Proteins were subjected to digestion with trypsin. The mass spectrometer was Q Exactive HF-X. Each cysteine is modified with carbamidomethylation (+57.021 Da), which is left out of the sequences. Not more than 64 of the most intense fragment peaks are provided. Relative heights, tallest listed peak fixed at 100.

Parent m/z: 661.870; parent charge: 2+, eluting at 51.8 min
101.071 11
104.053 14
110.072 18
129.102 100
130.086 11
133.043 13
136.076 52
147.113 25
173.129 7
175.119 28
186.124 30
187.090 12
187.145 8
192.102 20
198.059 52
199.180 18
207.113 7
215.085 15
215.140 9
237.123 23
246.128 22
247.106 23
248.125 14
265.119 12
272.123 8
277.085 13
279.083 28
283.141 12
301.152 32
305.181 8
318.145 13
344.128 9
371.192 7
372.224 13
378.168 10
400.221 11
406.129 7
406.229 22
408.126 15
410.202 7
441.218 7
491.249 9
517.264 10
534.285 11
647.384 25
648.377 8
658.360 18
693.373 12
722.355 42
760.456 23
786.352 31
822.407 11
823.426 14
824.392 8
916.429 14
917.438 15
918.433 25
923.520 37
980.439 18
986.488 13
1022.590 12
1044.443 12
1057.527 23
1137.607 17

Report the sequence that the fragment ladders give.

Precursor at m/z 661.870 and 2+, hence neutral mass 1321.725 Da.

y ladder from the C-terminus, baseline water + proton = 19.018:
y1 147.113: +128.095 = K
y3 305.181: +158.068 = maybe A + S, or G + T; order not shown
y4 406.229: +101.048 = T
y5 534.285: +128.056 = Q
y7 760.456: +226.171 = maybe L/I + L/I
y8 923.520: +163.064 = Y
y9 1022.590: +99.070 = V
y10 1137.607: +115.017 = D
Last y -> MH+ (whole peptide): 185.13 = maybe G + K; order not shown

b series, N-terminal end first, starting from the mass of a proton (1.007):
b2 186.124: +185.117 = maybe G + K; order not shown
b3 301.152: +115.028 = D
b4 400.221: +99.069 = V

These singly charged ions give only part of the sequence: <185.117>DVY<226.171>QT<158.068>K.

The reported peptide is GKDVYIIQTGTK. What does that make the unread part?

GK weighs 185.116, for the gap of 185.117.
II weighs 226.168, for the gap of 226.171.
GT weighs 158.069, for the gap of 158.068.
The whole peptide comes to 1321.724 Da, against 1321.725 measured.

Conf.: 99%
Marked peaks:
immonium Q: 101.071
y(1)-18: 129.102
y(1)-17: 130.086
immonium Y: 136.076
y(1): 147.113
b(2): 186.124
b(3)-18: 283.141
b(3): 301.152
y(3): 305.181
y(7)-17^2: 372.224
internal-DVY: 378.168
b(4): 400.221
y(4): 406.229
internal-DVYI: 491.249
y(5)-17: 517.264
y(5): 534.285
b(6)-18: 658.360
y(7): 760.456
y(8): 923.520
y(9): 1022.590
y(10): 1137.607